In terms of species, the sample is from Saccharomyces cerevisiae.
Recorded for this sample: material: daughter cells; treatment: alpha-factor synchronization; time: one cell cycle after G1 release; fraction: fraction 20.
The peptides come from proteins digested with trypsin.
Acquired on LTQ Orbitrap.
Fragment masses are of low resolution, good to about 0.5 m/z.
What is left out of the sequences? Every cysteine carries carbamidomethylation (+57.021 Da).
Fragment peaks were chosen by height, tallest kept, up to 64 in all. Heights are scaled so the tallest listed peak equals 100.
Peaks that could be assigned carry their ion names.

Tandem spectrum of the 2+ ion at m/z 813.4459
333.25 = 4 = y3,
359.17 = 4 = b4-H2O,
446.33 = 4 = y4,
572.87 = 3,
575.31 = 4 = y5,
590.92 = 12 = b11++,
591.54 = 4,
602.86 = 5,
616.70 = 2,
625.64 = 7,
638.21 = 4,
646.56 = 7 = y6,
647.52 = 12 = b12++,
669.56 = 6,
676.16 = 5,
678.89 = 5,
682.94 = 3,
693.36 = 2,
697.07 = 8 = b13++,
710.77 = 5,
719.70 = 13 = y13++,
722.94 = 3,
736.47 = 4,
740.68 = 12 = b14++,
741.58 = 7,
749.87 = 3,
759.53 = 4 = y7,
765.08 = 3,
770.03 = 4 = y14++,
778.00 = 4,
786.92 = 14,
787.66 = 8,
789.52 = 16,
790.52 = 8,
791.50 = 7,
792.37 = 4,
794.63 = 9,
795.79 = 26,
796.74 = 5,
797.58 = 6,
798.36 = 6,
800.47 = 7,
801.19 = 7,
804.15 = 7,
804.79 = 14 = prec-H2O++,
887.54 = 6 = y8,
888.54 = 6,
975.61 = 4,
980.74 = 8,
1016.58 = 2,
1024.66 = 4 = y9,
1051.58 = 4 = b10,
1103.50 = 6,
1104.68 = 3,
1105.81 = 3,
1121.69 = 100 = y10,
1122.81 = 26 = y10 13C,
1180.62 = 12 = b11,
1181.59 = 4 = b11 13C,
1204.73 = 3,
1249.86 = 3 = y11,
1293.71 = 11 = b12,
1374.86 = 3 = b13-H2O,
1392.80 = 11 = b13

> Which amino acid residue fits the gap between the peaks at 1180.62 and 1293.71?
Peak-to-peak difference 113.09; matches leucine or isoleucine (L/I), residue mass 113.08.

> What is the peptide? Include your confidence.
STSTKPHQIAEIVSK
Probability correct: 99%